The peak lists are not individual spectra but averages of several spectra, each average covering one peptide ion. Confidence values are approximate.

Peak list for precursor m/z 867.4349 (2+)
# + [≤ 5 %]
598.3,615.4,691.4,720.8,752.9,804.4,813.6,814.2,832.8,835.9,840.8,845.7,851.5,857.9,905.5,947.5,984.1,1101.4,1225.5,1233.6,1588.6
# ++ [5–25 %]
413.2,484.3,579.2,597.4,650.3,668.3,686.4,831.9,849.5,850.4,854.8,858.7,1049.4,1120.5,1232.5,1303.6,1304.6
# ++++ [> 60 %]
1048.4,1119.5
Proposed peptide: ETTVAIAPM(ox)LDDSNLK
Confidence: strong, 90%
Modified residues: oxidation on M9
Calculated mass: 1732.8553 Da
Identified fragments:
1048.4  y9
1119.5  y10
1049.4  y9 M+1
668.3  b7-H2O
1232.5  y11
597.4  b6-H2O
1303.6  y12
1120.5  y10 M+1
686.4  b7
484.3  b5-H2O
413.2  b4-H2O
1304.6  y12 M+1
1233.6  y11 M+1
1101.4  y10-H2O
804.4  y7
615.4  b6
691.4  y6

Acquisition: Organism: Schizosaccharomyces pombe. Precursor fragmentation: CID. MS2 resolution: low (0.5 m/z tolerance).